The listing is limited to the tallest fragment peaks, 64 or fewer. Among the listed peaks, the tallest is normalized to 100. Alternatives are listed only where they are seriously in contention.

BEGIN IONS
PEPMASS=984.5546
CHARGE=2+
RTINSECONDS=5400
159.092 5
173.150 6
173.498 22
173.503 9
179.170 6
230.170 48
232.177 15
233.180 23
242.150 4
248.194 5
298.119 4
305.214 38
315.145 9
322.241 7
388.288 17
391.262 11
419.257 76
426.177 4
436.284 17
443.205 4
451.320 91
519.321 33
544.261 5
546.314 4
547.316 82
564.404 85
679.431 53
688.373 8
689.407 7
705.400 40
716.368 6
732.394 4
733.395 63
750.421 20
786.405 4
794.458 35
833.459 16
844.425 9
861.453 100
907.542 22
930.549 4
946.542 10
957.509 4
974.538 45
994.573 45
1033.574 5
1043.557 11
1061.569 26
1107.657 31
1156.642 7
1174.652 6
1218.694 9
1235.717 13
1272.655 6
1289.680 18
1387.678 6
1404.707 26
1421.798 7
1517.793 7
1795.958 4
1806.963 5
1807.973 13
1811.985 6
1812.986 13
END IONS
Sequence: [+304.2071]-NQWQLSLDDLK[+304.2071]
Certainty: 99%
Formula: C76[13C]14H144N18[15N]4O26
Theoretical neutral mass: 1967.0973 Da
Intensity explained: 79%
Bond coverage: 10 of 10
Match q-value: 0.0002
Taxon: Rattus norvegicus
Measured neutral mass: 1967.095 Da
Explained peaks:
159.092 imm(W)
242.150 internal QL
305.214 whole tag
315.145 internal QW
391.262 a1
419.257 b1
443.205 internal QWQ
451.320 y1
519.321 a2
547.316 b2
564.404 y2
679.431 y3
705.400 a3
716.368 b3-NH3
733.395 b3
794.458 y4
833.459 a4
844.425 b4-NH3
861.453 b4
907.542 y5
946.542 a5
957.509 b5-NH3
974.538 b5
994.573 y6
1033.574 a6
1043.557 b6-H2O
1061.569 b6
1107.657 y7
1156.642 b7-H2O
1174.652 b7
1218.694 y8-NH3
1235.717 y8
1272.655 b8-NH3
1289.680 b8
1387.678 b9-NH3
1404.707 b9
1421.798 y9
1517.793 b10

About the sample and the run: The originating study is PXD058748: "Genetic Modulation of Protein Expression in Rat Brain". The sample comes from Rattus norvegicus. Recorded for this sample: material: whole brain. Digestion of the proteins employed trypsin. For these measurements the instrument was Orbitrap Fusion and fragmentation was done by HCD.